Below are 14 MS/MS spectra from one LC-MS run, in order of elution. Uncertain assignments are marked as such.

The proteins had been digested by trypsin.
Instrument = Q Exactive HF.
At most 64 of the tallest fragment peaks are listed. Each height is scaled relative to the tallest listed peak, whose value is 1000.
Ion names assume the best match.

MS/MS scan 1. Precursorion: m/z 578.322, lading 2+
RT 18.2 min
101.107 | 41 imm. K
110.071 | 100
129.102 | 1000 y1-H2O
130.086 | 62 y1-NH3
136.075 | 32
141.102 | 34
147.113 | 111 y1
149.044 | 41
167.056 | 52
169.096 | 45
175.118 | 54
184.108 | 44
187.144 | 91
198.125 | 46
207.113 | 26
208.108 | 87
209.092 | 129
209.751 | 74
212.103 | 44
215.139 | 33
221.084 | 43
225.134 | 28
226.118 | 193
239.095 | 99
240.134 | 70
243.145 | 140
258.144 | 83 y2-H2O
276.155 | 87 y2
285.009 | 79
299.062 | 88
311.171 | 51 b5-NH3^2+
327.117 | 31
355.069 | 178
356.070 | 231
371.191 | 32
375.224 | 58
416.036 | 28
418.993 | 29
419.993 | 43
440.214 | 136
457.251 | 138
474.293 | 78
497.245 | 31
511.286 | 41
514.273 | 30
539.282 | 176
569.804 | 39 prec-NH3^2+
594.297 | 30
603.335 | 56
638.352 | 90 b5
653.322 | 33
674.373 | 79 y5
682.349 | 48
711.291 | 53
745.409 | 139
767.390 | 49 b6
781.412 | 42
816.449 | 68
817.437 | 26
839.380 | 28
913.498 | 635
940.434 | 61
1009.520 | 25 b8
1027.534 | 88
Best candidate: [+42.0106]-QLTPREIEK
Estimated confidence: 0.65

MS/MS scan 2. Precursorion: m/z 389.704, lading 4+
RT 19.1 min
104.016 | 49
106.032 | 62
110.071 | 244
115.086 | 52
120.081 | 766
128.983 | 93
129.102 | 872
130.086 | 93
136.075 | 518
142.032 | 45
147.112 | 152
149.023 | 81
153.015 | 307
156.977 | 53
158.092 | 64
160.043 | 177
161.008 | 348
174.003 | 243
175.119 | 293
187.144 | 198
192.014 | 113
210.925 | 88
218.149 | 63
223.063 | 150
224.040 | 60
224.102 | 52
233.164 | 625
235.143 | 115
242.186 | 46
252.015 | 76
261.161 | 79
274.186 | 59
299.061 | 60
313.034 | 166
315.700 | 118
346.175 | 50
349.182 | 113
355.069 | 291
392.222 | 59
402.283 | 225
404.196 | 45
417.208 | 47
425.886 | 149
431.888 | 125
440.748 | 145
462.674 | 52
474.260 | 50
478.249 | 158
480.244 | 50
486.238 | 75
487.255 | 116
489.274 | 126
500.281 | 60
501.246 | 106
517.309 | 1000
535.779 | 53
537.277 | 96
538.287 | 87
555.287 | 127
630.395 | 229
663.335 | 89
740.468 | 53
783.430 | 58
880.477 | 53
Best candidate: none found

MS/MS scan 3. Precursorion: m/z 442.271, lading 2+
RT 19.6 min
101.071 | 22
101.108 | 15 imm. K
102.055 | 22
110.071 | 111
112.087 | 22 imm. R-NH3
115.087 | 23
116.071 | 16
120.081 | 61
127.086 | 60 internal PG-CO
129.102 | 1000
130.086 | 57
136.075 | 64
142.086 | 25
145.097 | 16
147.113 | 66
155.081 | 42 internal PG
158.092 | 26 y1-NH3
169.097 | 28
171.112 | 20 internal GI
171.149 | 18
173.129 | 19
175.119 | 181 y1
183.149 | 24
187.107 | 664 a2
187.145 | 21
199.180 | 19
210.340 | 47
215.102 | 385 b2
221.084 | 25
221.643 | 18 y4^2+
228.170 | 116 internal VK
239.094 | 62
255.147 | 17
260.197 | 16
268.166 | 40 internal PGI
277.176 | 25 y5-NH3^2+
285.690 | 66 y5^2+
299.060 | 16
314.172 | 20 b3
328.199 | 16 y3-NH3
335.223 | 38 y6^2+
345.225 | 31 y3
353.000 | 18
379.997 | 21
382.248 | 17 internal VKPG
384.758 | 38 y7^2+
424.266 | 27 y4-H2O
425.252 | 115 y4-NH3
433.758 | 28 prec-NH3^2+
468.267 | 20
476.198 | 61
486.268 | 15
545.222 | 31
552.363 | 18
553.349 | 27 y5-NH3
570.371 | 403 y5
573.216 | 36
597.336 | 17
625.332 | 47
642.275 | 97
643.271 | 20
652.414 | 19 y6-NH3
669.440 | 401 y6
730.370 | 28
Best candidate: DVVKPGIR
Estimated confidence: 0.95
Mods: none; Matched intensity: 56%

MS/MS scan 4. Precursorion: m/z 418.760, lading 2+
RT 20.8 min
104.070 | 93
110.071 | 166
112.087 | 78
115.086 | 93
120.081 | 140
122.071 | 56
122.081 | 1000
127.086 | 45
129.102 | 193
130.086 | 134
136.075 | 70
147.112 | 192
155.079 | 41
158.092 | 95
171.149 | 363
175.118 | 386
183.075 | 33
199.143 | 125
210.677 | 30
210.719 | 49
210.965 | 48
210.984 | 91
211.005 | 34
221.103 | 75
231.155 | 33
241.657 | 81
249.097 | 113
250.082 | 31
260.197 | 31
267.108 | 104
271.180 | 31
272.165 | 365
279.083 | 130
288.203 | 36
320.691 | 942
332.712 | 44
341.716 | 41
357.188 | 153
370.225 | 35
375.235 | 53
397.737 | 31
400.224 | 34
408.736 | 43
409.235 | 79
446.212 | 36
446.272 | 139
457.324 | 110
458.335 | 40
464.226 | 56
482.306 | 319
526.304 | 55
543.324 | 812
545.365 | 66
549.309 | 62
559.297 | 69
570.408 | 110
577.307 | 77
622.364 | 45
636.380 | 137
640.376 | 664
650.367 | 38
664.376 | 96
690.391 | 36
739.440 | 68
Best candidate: not identified

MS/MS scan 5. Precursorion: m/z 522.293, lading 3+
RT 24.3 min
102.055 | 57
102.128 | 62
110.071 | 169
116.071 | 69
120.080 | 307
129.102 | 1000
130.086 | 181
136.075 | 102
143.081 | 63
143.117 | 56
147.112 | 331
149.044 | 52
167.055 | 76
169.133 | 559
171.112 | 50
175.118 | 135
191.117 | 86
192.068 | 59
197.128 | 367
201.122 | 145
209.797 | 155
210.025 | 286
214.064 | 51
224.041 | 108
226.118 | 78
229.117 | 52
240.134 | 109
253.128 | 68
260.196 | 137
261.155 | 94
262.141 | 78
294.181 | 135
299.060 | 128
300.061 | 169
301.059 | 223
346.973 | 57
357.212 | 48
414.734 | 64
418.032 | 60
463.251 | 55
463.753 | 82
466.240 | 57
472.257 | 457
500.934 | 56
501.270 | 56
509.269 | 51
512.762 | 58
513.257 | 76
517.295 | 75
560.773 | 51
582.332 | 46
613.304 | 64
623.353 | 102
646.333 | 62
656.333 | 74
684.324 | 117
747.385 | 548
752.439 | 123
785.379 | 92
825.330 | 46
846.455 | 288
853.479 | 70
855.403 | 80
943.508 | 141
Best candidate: no confident match

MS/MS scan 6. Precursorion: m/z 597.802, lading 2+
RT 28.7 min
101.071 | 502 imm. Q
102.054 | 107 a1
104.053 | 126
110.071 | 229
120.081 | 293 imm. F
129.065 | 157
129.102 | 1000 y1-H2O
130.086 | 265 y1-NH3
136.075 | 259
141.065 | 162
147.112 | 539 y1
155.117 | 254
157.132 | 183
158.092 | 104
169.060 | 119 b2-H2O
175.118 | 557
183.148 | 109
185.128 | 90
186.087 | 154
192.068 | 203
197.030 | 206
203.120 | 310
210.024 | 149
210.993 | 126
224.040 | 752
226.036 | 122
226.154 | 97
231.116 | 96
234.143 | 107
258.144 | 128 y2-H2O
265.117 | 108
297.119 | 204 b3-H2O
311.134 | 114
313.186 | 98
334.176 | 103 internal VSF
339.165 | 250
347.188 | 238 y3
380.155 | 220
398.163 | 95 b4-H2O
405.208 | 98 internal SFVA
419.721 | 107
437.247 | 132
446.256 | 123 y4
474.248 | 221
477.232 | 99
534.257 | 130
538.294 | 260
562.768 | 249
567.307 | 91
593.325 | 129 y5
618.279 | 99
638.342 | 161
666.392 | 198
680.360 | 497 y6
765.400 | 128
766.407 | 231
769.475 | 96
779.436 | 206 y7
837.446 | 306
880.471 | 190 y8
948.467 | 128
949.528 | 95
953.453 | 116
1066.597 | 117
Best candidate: EGQTVSFVAEK
Estimated confidence: 0.98
Mods: none; Matched intensity: 37%

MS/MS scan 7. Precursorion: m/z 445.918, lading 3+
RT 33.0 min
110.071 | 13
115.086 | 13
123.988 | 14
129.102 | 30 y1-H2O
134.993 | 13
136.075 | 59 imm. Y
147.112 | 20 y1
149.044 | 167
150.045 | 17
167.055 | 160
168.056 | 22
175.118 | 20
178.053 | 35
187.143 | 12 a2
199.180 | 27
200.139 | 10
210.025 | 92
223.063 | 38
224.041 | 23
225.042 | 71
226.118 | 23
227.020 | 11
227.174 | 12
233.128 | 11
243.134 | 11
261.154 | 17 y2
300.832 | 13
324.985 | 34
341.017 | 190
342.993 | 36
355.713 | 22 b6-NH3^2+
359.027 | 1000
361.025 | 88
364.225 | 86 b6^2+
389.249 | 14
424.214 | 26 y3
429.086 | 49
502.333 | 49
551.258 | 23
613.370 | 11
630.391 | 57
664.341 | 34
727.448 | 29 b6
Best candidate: TLRKDIANYNK
Estimated confidence: 0.60

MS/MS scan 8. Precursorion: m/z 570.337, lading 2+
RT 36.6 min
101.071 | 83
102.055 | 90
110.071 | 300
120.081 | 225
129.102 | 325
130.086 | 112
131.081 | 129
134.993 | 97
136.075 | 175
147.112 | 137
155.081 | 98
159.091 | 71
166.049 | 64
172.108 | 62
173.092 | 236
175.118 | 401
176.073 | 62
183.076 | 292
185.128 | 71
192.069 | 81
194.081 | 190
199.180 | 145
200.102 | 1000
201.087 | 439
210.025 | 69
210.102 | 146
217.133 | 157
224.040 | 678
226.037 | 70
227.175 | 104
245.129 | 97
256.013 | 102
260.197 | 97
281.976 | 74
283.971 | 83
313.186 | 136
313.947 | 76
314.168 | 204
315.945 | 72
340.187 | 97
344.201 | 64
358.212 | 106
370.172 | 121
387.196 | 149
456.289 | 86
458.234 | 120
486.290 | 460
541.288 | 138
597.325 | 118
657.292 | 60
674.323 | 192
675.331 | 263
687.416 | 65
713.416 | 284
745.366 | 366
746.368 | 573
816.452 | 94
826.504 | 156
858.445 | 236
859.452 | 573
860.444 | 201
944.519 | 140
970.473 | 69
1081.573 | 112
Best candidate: no confident match

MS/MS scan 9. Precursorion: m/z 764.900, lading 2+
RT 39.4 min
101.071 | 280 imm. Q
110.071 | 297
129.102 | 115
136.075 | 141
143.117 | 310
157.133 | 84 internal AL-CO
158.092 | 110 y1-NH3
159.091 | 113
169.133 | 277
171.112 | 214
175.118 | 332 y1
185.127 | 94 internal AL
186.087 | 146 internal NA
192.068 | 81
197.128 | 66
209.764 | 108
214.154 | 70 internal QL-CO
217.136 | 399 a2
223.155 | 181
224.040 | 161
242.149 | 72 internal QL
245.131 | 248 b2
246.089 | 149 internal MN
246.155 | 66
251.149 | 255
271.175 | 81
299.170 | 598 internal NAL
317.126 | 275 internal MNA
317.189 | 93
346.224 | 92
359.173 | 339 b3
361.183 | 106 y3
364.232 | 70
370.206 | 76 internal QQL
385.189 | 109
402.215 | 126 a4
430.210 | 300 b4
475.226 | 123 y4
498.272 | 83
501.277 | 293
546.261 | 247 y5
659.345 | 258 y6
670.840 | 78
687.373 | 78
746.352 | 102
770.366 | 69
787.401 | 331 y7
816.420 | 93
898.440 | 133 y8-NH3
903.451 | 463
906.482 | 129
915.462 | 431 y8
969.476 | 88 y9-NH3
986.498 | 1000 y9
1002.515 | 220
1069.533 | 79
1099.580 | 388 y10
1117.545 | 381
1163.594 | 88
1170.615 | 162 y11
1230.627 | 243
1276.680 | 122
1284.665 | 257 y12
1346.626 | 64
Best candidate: IMNALAQQLANGER
Estimated confidence: 0.99
Mods: none; Matched intensity: 57%

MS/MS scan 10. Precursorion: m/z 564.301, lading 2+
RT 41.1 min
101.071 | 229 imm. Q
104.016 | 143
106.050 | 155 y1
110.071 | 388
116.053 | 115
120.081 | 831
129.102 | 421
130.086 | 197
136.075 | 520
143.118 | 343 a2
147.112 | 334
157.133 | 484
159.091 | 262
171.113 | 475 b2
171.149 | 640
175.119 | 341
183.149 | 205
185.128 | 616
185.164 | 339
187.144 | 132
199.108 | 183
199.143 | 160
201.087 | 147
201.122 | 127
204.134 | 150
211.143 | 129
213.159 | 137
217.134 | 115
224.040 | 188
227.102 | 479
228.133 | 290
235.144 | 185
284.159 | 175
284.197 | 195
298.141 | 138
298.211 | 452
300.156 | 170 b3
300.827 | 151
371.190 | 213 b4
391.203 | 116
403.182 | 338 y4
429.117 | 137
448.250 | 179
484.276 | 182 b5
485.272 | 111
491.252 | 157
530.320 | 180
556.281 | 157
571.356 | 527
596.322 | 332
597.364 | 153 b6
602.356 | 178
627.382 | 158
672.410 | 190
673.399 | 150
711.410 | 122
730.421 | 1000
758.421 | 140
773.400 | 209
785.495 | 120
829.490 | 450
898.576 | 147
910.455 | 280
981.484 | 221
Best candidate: AVEALLQPEAS
Estimated confidence: 0.85
Mods: none; Matched intensity: 13%
Probable co-eluting peptide: ALLVGATGLVGR/2 at m/z 563.85, with y1 175.119, b2 185.128, b3 298.211, y7 673.399, y8 730.421, y9 829.490

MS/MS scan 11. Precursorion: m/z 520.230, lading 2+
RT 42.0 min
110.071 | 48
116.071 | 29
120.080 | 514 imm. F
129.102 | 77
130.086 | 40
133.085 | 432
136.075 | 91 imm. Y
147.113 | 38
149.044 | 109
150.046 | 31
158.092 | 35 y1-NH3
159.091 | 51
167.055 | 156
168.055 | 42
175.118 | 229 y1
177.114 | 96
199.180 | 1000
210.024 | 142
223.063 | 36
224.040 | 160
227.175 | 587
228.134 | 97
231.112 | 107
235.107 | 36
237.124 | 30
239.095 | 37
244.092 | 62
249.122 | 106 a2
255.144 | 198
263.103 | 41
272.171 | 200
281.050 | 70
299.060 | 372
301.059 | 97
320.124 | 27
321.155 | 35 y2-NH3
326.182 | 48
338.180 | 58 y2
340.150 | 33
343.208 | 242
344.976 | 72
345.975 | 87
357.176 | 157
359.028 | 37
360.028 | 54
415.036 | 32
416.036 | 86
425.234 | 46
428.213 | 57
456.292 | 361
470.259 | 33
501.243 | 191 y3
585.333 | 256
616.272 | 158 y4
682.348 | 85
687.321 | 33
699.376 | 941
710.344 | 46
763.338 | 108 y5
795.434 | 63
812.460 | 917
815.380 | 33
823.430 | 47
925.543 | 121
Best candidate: EFFDYYR
Estimated confidence: 0.90
Mods: none; Matched intensity: 15%
Probable co-eluting peptide: LLINELAPR/2 at m/z 519.82, with b2 227.175, y2 272.171, y3 343.208, y4 456.292, y5 585.333, y6 699.376, y7 812.460, y8 925.543

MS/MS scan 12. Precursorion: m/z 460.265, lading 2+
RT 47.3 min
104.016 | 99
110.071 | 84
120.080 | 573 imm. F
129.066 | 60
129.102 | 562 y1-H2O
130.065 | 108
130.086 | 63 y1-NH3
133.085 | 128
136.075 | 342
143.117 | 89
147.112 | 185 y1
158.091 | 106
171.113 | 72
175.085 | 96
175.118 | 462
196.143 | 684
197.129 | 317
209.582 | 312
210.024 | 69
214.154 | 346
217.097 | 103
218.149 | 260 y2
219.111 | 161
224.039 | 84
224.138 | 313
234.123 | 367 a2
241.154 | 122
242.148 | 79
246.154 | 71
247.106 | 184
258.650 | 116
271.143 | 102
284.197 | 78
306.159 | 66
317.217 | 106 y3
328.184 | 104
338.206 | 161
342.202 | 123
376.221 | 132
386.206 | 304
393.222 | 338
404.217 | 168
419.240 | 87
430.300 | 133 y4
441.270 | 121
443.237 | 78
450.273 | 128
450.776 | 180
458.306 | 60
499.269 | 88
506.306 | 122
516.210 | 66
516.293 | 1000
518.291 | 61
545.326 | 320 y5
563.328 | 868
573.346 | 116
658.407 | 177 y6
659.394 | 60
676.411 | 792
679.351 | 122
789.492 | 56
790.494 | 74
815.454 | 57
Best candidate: NFLDLVAK
Estimated confidence: 0.70
Could also be: NFIDLVAK [0.25]

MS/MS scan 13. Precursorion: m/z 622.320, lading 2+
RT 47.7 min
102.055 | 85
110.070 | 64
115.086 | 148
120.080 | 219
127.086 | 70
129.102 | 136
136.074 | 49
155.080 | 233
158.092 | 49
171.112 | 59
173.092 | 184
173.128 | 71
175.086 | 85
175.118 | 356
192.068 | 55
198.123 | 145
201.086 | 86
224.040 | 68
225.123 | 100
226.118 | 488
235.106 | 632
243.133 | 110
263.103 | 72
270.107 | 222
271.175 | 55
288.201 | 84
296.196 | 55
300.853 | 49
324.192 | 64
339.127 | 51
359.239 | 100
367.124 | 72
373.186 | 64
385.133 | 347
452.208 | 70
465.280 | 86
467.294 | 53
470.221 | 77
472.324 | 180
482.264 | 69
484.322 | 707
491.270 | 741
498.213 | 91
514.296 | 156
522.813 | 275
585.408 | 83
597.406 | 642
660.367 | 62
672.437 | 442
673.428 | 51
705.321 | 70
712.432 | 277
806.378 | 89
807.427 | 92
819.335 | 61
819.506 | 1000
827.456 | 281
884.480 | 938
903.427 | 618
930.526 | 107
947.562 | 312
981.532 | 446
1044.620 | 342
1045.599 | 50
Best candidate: not identified
Some peaks fit a peptide that may have been co-isolated: AEPQFSIIALR/2 at m/z 622.85, with y1 175.118, b2 201.086, y2 288.201, y3 359.239, y4 472.324, y5 585.408, y6 672.437, y7 819.506, y8 947.562, y9 1044.620

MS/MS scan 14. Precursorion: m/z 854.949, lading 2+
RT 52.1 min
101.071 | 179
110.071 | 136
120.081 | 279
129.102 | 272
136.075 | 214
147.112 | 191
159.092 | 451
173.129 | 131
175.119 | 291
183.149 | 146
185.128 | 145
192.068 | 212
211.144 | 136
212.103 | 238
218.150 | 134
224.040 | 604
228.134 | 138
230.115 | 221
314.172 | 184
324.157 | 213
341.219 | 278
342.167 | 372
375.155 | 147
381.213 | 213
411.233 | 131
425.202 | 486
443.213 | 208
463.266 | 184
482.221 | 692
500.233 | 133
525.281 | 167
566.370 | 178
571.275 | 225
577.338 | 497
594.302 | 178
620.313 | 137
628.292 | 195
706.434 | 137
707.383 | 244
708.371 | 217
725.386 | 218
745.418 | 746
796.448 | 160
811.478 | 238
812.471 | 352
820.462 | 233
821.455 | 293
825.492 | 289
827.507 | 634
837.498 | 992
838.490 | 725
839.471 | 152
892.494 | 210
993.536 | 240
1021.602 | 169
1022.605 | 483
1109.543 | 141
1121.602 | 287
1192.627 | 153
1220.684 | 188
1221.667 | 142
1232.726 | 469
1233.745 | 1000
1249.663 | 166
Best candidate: none found